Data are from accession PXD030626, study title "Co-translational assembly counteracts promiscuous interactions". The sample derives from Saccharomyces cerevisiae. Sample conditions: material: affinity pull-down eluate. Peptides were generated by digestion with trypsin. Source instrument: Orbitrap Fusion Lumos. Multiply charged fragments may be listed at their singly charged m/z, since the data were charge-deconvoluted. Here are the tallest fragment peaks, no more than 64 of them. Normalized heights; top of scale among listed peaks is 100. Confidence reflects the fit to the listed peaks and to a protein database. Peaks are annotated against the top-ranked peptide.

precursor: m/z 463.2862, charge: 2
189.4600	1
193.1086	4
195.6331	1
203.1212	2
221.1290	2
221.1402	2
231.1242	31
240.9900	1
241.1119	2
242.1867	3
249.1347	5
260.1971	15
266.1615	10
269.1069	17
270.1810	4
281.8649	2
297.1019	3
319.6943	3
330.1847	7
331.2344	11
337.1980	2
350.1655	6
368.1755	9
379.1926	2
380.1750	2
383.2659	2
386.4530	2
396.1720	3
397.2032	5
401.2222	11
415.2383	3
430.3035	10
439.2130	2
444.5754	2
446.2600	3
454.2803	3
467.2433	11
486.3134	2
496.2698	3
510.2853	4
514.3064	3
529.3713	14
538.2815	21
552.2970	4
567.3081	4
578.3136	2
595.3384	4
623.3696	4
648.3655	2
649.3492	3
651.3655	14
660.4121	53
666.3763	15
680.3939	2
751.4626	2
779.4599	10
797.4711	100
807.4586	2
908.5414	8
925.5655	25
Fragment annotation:
y_2+: 260.1971
y_3+: 331.2344
y_4+: 430.3035
y_5+: 529.3713
y_6+: 660.4121
y_7+: 797.4711
b_2+: 266.1615
b_3+: 397.2032
b_4+: 496.2698
b_5+: 595.3384
b_6+: 666.3763
b_7+: 779.4599
y_2-H2O+: 242.1867
b_2-NH3+: 249.1347
b_3-H2O+: 379.1926
b_3-NH3+: 380.1750
b_5-NH3+: 578.3136
b_6-H2O+: 648.3655
b_6-NH3+: 649.3492
a_7+: 751.4626
precursor-H2O++: 454.2803
precursor+: 925.5655
internal-HM-CO: 241.1119
internal-HM: 269.1069
internal-VVA: 270.1810
internal-MVV: 330.1847
internal-HMV: 368.1755
internal-VVAL: 383.2659
internal-MVVA: 401.2222
internal-HMVV: 467.2433
Best candidate: KHMVVALK
ID confidence: 99%
Mods: none
Error: -0.0 ppm
Explained intensity: 72%
Cleavages seen: 7 of 7
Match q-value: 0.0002
Protein match: Acetyl-CoA carboxylase (ACC1, Q00955)
Protein positions: 521-528
Species: Saccharomyces cerevisiae